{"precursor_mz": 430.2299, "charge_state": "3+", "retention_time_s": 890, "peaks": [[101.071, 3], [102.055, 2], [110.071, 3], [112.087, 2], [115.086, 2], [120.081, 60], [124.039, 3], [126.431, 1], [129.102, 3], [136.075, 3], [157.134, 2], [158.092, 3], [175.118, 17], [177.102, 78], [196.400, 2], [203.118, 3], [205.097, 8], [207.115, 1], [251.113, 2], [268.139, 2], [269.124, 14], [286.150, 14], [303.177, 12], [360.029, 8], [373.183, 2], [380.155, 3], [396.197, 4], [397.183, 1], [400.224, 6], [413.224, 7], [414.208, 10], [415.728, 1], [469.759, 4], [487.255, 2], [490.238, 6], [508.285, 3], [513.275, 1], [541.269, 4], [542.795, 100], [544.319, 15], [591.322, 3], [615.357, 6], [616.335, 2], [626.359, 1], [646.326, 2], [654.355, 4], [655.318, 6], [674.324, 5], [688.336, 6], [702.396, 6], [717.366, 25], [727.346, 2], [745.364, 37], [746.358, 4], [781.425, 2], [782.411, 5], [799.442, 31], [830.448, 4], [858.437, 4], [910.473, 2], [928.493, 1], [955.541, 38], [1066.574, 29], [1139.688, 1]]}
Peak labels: 175.12 y1 | 303.18 y2 | 544.32 y4 | 615.36 y5 | 702.40 y6 | 799.44 y7 | 400.22 y7++ | 955.54 y8 | 542.80 y9++ | 616.34 y10++ | 205.10 b2 | 490.24 b4 | 674.32 b6 | 745.36 b7 | 373.18 b7++ | 858.44 b8 | 158.09 y1-NH3 | 286.15 y2-NH3 | 413.22 y3-H2O | 414.21 y3-NH3 | 781.43 y7-H2O | 782.41 y7-NH3 | 469.76 y8-NH3++ | 1066.57 y9-H2O | 727.35 b7-H2O | 177.10 a2 | 646.33 a6 | 717.37 a7 | 830.45 a8 | 101.07 immonium Q | 102.06 immonium E | 112.09 immonium R-NH3 | 120.08 immonium F
Call: GFERPSAIQQR - 99%
PTMs: none | Elemental formula: C55H89N19O17 | Monoisotopic mass: 1287.6684 Da | Precursor mass error: -0.4 ppm | Share of listed intensity explained: 85% | Bond coverage: 10 of 10 | Protein match: ATP-dependent RNA helicase eIF4A (SMACR_00367, A0A8S8ZRD4) | Taxon: Sordaria macrospora | Order not fixed by the main ion series: none

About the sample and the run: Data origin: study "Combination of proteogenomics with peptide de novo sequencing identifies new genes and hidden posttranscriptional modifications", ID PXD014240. Sample organism: Sordaria macrospora. Sample details: strain: R19027 (wild type); genotype: wild type; genome: PRJNA391581; material: mycelium; time: 7 days; medium: BMM liquid medium; method: trypsin digestion, pH 8. Proteolysis: trypsin.